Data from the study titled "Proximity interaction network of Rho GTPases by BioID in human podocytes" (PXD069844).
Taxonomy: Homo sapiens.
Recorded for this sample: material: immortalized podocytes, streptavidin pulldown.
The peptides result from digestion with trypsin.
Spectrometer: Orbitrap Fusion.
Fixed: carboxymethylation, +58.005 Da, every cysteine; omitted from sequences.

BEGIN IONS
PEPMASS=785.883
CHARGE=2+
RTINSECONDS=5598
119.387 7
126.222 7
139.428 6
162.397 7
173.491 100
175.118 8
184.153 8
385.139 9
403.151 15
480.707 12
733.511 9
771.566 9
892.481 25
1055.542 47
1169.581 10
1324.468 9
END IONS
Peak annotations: y1 = 175.118 | b4-H2O = 385.139 | b4 = 403.151 | y8 = 892.481 | y9 = 1055.542
Match: DTGEIYTTSVTLDR - 90%
PTMs: none; Elemental formula: C66H107N17O27; Calculated mass: 1569.7522 Da; Measured neutral mass: 1569.751 Da